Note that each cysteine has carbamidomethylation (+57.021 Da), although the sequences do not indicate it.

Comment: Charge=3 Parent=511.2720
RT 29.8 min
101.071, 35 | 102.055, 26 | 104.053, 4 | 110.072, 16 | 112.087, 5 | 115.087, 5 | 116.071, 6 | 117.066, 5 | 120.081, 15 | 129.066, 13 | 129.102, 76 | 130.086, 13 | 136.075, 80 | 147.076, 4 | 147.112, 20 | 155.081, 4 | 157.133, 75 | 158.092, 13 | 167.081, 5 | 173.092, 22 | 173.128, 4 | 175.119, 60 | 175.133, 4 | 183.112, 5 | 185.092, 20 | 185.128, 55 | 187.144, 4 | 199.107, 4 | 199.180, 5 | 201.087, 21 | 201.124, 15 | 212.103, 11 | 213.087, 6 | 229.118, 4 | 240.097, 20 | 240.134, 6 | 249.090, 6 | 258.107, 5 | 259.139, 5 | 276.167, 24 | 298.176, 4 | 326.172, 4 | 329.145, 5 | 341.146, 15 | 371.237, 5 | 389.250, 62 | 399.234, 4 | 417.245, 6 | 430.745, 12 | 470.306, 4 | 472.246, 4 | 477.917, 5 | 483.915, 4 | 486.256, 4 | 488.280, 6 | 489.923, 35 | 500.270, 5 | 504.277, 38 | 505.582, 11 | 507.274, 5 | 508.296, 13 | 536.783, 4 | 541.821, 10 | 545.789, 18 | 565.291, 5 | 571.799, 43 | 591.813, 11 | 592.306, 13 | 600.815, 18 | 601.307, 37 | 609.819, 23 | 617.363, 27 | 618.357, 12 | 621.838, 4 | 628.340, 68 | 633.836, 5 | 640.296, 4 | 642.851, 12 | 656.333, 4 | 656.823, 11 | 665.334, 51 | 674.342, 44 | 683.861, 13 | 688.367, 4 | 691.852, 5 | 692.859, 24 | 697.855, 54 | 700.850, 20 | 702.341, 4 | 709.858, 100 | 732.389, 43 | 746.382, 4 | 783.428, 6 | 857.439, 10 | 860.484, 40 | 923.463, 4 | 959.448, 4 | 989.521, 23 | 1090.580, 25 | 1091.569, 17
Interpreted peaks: 175.119 is y_1; 276.167 is y_2; 389.250 is y_3; 504.277 is y_4; 617.363 is y_5; 732.389 is y_6; 860.484 is y_7; 430.745 is y_7(2+); 989.521 is y_8; 1090.580 is y_9; 545.789 is y_9(2+); 609.819 is y_10(2+); 674.342 is y_11(2+); 709.858 is y_12(2+); 185.128 is b_2; 158.092 is y_1-NH3; 259.139 is y_2-NH3; 371.237 is y_3-H2O; 486.256 is y_8-H2O(2+); 536.783 is y_9-H2O(2+); 600.815 is y_10-H2O(2+); 601.307 is y_10-NH3(2+); 665.334 is y_11-H2O(2+); 700.850 is y_12-H2O(2+); 157.133 is a_2; 173.092 is int. AE-CO; 201.087 is int. AE; 201.124 is int. DI-CO; 229.118 is int. DI; 240.097 is int. EQ-H2O; 258.107 is int. EQ; 329.145 is int. AEQ; 101.071 is imm. Q; 102.055 is imm. E; 112.087 is imm. R-NH3
ID: IAEQTEKDIDLTR [0.99]
Molecular formula: C64H110N18O25
Monoisotopic mass: 1530.7890 Da
Error: +3.4 ppm
Share of listed intensity explained: 55%
Bonds covered: 12 of 12
Neutral mass: 1530.794 Da

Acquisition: The biological source of the sample is Homo sapiens. Experimental condition: material: ejaculated spermatozoa. Proteolytic enzyme: trypsin. Fragmentation technique: HCD.